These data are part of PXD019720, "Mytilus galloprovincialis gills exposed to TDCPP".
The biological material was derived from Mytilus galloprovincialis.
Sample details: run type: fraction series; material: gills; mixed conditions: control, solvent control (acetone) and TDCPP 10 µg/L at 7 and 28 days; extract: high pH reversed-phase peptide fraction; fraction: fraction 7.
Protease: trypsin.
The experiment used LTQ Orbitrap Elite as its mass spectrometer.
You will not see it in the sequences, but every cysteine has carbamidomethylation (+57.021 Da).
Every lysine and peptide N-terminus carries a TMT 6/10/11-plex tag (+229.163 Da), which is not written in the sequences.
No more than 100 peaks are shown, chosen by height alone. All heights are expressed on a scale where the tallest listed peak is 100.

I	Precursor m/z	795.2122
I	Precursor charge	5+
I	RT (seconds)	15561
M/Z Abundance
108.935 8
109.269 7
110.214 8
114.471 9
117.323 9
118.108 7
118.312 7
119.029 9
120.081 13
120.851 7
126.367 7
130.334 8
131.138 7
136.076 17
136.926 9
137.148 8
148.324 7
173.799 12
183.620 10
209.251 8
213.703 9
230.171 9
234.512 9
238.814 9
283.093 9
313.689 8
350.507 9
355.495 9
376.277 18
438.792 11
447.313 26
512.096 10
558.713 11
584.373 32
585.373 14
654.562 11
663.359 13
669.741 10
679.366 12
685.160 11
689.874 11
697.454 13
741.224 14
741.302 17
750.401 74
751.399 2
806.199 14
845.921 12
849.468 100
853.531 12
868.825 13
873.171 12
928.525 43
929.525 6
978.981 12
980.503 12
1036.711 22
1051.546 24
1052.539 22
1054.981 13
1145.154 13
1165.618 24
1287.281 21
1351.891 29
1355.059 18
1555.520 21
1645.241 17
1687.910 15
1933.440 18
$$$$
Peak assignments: 120.081 -> imm. F, 131.138 -> reporter, 136.076 -> imm. Y, 230.171 -> cleaved tag, 376.277 -> y1, 447.313 -> y2, 584.373 -> y3, 585.373 -> y3 iso1, 679.366 -> b4, 697.454 -> y4, 750.401 -> b5, 751.399 -> b5 iso1, 849.468 -> b6, 928.525 -> y6, 929.525 -> y6 iso1, 980.503 -> b7, 1051.546 -> b8
Proposed peptides:
#1 FQSSAVMALQEASEAYLVGLFEDTNLCAIHAK (prob. 0.90)
Chemical formula: C171[13C]8H281N41[15N]2O54S2
Error: +0.8 ppm
Intensity explained: 40%
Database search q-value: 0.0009
Neutral mass: 3971.025 Da
Order not shown by the fragments: F1-S4, L9-L26, C27-A28